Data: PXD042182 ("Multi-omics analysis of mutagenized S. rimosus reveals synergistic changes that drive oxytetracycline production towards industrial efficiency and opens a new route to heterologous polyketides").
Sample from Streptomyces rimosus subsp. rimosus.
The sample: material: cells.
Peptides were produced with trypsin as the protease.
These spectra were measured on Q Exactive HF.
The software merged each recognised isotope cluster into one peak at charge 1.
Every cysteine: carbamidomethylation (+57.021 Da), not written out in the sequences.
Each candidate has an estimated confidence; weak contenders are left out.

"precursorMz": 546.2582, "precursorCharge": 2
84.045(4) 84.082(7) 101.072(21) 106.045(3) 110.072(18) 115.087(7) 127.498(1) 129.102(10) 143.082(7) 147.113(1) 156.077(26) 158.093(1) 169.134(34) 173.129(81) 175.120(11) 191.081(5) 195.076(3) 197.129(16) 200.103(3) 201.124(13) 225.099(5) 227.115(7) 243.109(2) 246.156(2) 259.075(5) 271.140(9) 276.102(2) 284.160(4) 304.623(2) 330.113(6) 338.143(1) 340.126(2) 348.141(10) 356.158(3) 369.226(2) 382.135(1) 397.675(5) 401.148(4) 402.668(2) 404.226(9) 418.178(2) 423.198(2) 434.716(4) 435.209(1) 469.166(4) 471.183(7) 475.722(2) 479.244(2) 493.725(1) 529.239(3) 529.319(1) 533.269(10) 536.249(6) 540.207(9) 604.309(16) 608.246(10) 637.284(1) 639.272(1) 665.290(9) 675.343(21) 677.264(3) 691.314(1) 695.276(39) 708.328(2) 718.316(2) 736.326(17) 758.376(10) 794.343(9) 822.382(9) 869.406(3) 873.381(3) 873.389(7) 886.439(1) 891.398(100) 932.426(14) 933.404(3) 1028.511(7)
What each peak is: [(891.398, "y8"), (173.129, "a2"), (695.276, "y6"), (169.134, "internal VP-CO"), (156.077, "y1"), (110.072, "immonium H"), (197.129, "internal VP"), (201.124, "b2"), (608.246, "y5"), (348.141, "y6++"), (794.343, "y7"), (665.290, "internal PVSHDE"), (471.183, "y4"), (227.115, "y2"), (873.389, "y8-H2O"), (536.249, "internal PVSHD"), (225.099, "internal SH"), (397.675, "y7++"), (469.166, "internal SHDE"), (84.045, "immonium E-H2O"), (284.160, "internal PVS"), (677.264, "y6-H2O"), (356.158, "y3"), (340.126, "internal SHD"), (304.623, "y5++"), (382.135, "internal HDE"), (338.143, "y3-H2O")]
Match: TVPVSHDEAH [99%]
Elemental formula: C46H70N14O17
Backbone bonds with an ion: 8 of 9
Source protein: PRC-barrel domain protein (SRIMR7_11620, A0ABY3YY85)
Location: 211-220
Organism: Streptomyces rimosus
Peptide ends: one end was not made by the enzyme
Order not fixed by the main ion series: T1-V2